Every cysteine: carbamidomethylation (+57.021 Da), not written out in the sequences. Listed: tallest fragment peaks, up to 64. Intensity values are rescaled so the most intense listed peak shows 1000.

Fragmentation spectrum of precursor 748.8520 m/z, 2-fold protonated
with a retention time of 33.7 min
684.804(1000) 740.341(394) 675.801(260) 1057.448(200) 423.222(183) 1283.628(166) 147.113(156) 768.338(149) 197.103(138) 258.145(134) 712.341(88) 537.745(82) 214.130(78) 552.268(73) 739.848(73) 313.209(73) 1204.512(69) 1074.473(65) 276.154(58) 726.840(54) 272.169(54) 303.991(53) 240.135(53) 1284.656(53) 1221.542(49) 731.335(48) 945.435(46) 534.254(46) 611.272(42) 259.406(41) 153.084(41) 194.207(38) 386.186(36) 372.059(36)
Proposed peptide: RRGETESEEFEK
Est. probability: 0.99
Mods: none; Chemical formula: C61H97N19O25; Calculated mass: 1495.6903 Da; Precursor mass error: -0.6 ppm; Bond coverage: 6 of 11; Taxon: Homo sapiens
Peak identities:
mz,ion
147.113,y1
214.130,int RG
258.145,y2-H2O
276.154,y2
313.209,b2
423.222,y3
534.254,y4-H2O
537.745,b9 2+
552.268,y4
611.272,b10 2+
675.801,b11 2+
712.341,b6-NH3
739.848,precursor-H2O 2+
740.341,precursor-NH3 2+
768.338,y6
945.435,b8
1057.448,b9-NH3
1074.473,b9
1204.512,b10-NH3
1221.542,b10

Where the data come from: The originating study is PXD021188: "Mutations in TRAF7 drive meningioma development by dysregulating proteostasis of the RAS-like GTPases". The sample material stems from Homo sapiens. Proteolysis was carried out with trypsin. Acquisition instrument: Q Exactive HF.